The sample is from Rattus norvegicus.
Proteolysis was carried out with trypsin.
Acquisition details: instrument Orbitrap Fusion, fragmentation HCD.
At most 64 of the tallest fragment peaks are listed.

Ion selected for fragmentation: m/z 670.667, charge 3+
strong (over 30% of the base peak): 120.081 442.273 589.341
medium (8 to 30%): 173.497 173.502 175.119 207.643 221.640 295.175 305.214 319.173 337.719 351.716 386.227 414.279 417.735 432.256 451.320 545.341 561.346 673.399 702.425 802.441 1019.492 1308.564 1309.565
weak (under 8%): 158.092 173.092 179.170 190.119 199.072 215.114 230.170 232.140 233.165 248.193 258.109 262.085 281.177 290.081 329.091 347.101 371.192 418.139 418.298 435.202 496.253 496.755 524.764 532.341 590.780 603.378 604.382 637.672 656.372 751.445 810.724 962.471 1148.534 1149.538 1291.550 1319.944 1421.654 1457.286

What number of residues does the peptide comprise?
It contains 14 residues.

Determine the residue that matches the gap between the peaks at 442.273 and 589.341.
A gap of 147.068 fits phenylalanine (F), residue mass 147.068.

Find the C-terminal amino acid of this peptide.
R, that is, arginine.

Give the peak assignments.
m/z 175.119: y1
m/z 232.140: y2
m/z 319.173: y3
m/z 432.256: y4
m/z 545.341: y5
m/z 673.399: y6
m/z 802.441: y7
m/z 962.471: y8
m/z 1019.492: y9
m/z 1148.534: y10
m/z 1308.564: y11
m/z 1421.654: y12
m/z 442.273: b1
m/z 221.640: b1++
m/z 589.341: b2
m/z 295.175: b2++
m/z 702.425: b3
m/z 351.716: b3++
m/z 496.253: b5++
m/z 524.764: b6++
m/z 158.092: y1-NH3
m/z 215.114: y2-NH3
m/z 656.372: y6-NH3
m/z 1291.550: y11-NH3
m/z 414.279: a1
m/z 561.346: a2
m/z 258.109: internal EQ
m/z 262.085: internal C(cam)E-CO
m/z 290.081: internal C(cam)E
m/z 329.091: internal C(cam)EG-H2O
m/z 347.101: internal C(cam)EG
m/z 371.192: internal EQL
m/z 418.139: internal C(cam)EQ
m/z 120.081: Imm-F
m/z 305.214: cleaved tag
m/z 1149.538: y10 isotope
m/z 1309.565: y11 isotope

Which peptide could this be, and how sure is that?
(tmtpro)-HFIC(cam)EGC(cam)EQLLSGR, 99%

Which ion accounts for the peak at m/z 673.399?
Peak at m/z 673.399, assigned y6: the last 6 residues (QLLSGR), charge 1+.

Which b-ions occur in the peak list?
b1, b2, b3, b5 and b6.

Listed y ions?
y1, y2, y3, y4, y5, y6, y7, y8, y9, y10, y11 and y12.

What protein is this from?
LIM and cysteine-rich domains protein 1 (Lmcd1, Q6AYF2), residues 332 to 345.